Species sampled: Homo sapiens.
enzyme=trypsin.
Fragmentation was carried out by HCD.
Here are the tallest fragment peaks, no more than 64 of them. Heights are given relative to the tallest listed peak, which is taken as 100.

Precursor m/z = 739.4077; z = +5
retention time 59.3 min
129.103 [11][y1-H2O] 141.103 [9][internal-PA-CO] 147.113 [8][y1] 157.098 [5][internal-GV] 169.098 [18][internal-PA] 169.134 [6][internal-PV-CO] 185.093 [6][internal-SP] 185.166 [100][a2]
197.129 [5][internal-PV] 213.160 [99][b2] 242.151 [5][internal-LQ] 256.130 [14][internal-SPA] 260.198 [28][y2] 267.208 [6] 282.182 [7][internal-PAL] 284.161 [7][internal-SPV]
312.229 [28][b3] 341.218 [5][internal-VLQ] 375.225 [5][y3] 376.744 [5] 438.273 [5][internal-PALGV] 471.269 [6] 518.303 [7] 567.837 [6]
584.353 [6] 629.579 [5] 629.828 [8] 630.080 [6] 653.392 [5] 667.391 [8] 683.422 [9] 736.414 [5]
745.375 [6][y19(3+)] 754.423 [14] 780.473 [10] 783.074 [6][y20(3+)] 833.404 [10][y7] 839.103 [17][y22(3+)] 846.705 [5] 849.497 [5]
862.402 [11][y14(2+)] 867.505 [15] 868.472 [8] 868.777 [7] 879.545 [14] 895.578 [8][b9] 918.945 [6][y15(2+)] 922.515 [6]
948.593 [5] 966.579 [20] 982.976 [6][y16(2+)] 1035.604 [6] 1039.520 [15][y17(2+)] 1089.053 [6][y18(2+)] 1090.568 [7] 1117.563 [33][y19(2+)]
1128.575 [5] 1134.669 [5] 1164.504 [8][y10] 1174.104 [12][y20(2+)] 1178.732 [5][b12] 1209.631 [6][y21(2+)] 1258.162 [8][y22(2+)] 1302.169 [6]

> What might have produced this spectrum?
VLVLGGRLSPVSPALGVLQLHFFKSEDNNTEDLK
Probability correct: 99%

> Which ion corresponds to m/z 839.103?
That peak, m/z 839.103, is y22(3+): the last 22 residues (PALGVLQLHFFKSEDNNTEDLK), charge 3+.